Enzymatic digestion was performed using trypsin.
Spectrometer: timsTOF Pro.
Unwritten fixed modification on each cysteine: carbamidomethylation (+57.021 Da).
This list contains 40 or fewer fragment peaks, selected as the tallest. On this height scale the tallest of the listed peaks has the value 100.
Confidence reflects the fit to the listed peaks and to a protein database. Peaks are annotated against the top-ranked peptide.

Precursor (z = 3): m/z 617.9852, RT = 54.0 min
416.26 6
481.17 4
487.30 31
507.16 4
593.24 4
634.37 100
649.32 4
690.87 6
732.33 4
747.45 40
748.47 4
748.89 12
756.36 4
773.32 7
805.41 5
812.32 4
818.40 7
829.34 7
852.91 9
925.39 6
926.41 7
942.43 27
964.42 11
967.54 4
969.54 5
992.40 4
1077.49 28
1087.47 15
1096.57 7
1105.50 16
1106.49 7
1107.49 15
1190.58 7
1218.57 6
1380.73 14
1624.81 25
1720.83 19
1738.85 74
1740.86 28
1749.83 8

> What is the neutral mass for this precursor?
In daltons, 1850.934, from (m/z − 1.00728) × 3.

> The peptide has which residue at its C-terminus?
R = arginine.

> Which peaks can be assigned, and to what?
416.26 -> y3 +LQR | 487.30 -> y4 +A | 634.37 -> y5 +F | 747.45 -> y6 +I | 967.54 -> y8 +GY | 1096.57 -> y9 +E | 1380.73 -> y11 +RQ | 690.87 -> y11++ | 1624.81 -> y13 +ED | 1738.85 -> y14 +N | 756.36 -> b6 | 942.43 -> b8 +EG | 1105.50 -> b9 +Y | 1218.57 -> b10 +I | 1720.83 -> y14-H2O | 925.39 -> b8-NH3 | 1087.47 -> b9-H2O | 1077.49 -> a9 | 1190.58 -> a10

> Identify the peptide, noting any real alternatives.
INEDRQEGYIFALQR
P(correct): 0.99
Runners-up: nothing close

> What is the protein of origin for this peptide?
Antihemorrhagic factor cHLP-B-like (fetub, A0A8C9YDK9, Sander lucioperca), residues 49 to 63.

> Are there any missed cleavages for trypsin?
Yes, 1; the enzyme did not cut after R5.

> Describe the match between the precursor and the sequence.
The calculated m/z is 617.9831, so the error is +3.4 ppm.